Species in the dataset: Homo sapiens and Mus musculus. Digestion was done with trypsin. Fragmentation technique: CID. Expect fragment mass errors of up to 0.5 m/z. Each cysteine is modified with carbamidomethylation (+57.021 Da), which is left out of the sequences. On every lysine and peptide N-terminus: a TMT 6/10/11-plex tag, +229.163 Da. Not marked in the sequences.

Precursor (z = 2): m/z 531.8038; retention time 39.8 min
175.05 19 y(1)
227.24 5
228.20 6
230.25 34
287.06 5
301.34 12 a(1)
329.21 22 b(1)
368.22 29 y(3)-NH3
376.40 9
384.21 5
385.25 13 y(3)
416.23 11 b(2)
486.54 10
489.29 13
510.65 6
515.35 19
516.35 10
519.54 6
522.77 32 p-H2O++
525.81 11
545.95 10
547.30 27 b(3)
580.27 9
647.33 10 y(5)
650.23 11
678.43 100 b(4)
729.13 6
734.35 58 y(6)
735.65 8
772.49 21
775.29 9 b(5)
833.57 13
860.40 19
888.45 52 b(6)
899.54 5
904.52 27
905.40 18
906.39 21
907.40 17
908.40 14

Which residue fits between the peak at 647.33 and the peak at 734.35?
That is a gap of 87.02, so it matches serine (S) (residue mass 87.03).

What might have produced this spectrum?
VSMMPLR - high, 99%

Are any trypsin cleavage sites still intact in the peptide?
Zero missed sites.

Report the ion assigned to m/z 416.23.
The peak at m/z 416.23 is assigned to b(2), which represents the first 2 residues (VS), charge 1+.